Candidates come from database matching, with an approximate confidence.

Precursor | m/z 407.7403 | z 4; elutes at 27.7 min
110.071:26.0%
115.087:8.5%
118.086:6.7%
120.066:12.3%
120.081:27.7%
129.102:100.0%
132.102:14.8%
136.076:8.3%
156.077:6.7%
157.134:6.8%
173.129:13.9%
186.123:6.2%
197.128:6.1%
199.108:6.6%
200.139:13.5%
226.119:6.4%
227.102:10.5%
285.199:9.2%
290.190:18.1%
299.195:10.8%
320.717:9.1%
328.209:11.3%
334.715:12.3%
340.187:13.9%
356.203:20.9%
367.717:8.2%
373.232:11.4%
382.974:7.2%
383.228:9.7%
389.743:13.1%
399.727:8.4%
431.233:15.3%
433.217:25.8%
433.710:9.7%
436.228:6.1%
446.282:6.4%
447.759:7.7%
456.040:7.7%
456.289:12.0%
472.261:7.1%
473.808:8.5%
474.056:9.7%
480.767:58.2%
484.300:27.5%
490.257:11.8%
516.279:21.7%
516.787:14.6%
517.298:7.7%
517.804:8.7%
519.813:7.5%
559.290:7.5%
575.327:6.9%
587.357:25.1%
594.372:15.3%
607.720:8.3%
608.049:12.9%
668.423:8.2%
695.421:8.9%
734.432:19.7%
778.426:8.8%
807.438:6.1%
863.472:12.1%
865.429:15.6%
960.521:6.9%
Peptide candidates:
1. GRAAKLAPEFAKRNV - very strong, 99%
Mods: none
Precursor mass error: +0.2 ppm
Intensity explained: 35%
Bonds covered: 8 of 14
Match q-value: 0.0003
From protein: Peroxiredoxin-6 (PRDX6, P30041)
Organism: Homo sapiens
Stretches of unproven order: G1-A4, A11-N14
Peak assignments:
y1: 118.086
imm. F: 120.081
b6-H2O²⁺: 290.190
b6²⁺: 299.195
a4: 328.209
b7²⁺: 334.715
b4: 356.203
y6²⁺: 367.717
b9²⁺: 447.759
y8-NH3²⁺: 472.261
y8²⁺: 480.767
b5: 484.300
y9²⁺: 516.279
y5: 587.357
b7: 668.423
y6: 734.432
y7: 863.472
y8: 960.521

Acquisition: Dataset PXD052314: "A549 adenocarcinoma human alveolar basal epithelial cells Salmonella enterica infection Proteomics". The study's record names Escherichia coli and Homo sapiens. Recorded for this sample: strain: A549; material: cells. Note that the peptides were measured with no protease digestion. Precursors were fragmented using HCD; instrument: Orbitrap Exploris 480.